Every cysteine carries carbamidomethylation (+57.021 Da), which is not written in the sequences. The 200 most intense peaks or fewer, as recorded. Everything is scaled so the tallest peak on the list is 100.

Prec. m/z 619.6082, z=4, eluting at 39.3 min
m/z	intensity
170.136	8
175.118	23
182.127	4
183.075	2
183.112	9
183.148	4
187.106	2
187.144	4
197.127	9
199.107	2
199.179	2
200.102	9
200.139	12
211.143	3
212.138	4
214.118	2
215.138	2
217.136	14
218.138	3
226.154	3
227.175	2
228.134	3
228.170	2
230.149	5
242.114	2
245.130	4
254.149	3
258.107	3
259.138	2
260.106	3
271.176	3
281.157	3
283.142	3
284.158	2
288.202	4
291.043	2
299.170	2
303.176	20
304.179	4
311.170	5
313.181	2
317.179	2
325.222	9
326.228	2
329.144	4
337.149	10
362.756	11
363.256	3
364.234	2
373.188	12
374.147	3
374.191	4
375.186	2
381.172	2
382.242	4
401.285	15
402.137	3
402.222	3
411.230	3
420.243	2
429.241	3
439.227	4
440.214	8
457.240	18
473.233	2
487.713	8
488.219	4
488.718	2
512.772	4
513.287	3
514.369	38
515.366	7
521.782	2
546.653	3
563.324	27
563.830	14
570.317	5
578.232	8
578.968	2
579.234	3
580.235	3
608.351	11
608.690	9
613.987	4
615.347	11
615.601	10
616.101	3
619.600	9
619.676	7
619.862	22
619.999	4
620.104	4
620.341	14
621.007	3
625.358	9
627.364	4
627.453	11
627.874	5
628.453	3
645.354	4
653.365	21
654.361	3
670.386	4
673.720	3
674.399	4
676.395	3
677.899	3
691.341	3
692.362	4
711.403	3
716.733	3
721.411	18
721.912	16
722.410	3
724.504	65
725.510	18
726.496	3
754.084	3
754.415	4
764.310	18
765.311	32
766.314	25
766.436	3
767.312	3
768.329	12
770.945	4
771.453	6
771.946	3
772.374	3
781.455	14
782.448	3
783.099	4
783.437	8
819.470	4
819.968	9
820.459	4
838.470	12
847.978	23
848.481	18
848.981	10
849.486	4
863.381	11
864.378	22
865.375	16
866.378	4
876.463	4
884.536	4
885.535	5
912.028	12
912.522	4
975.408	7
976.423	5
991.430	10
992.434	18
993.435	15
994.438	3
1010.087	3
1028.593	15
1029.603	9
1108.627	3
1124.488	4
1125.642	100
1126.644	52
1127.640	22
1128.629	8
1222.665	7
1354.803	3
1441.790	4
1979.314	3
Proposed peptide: KAQEPVKGPVSTKPGSCPIILIR
Probability: 0.99
Runners-up: nothing close
Precursor error: -0.2 ppm
Matched intensity: 61%
Bonds covered: 20 of 22
Source protein: Elafin (PI3, P19957)
Explained peaks: 175.118 is y1+; 182.127 is b2-H2O+; 183.112 is b2-NH3+; 183.148 is internal-PI-CO; 187.106 is internal-VS; 197.127 is internal-PV; 199.179 is internal-II-CO; 200.102 is internal-AQ; 200.139 is b2+; 211.143 is internal-PI; 212.138 is internal-TK-H2O; 226.154 is internal-KP; 227.175 is internal-II; 228.170 is internal-VK; 230.149 is internal-TK; 242.114 is internal-PGS; 254.149 is internal-GPV; 258.107 is internal-QE; 271.176 is y2-NH3+; 284.158 is internal-PVS; 288.202 is y2+; 299.170 is internal-STK-H2O; 311.170 is b3-NH3+; 317.179 is internal-STK; 325.222 is internal-PVK; 326.228 is internal-PVK isotope; 329.144 is internal-AQE; 362.756 is y6++; 363.256 is y6++ isotope; 382.242 is internal-PVKG; 401.285 is y3+; 411.230 is b8-NH3++; 429.241 is a4+; 439.227 is b4-H2O+; 440.214 is b4-NH3+; 457.240 is b4+; 514.369 is y4+; 546.653 is y15+++; 563.324 is y10++; 563.830 is y10++ isotope; 608.351 is y17+++; 608.690 is y17+++ isotope; 615.347 is precursor-NH3++++; 615.601 is precursor-NH3++++ isotope; 627.364 is y11++; 627.453 is y5+; 628.453 is y5+ isotope; 653.365 is b6+; 673.720 is y19+++; 677.899 is y12++; 716.733 is y20+++; 721.411 is y13++; 721.912 is y13++ isotope; 722.410 is y13++ 2nd isotope; 724.504 is y6+; 725.510 is y6+ isotope; 770.945 is y14++; 771.453 is y14++ isotope; 781.455 is b7+; 783.099 is y22+++; 783.437 is y22+++ isotope; 819.470 is y15++; 820.459 is b8-H2O+; 838.470 is b8+; 847.978 is y16++; 848.481 is y16++ isotope; 848.981 is y16++ 2nd isotope; 849.486 is y16++ 3rd isotope; 876.463 is b17++; 884.536 is y7+; 885.535 is y7+ isotope; 912.028 is y17++; 912.522 is y17++ isotope; 1010.087 is y19++; 1028.593 is y9+; 1029.603 is y9+ isotope; 1108.627 is y10-NH3+; 1125.642 is y10+; 1126.644 is y10+ isotope; 1127.640 is y10+ 2nd isotope; 1222.665 is b12+

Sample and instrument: Derived from Homo sapiens. Urine samples processed on a 96-well MStern blot plate were analysed by proteomics to discover urinary biomarkers of ovarian cyst. Sample details: material: urine; method: MStern blot, Q Exactive, 75 min gradient, DDA. Fragmentation: HCD.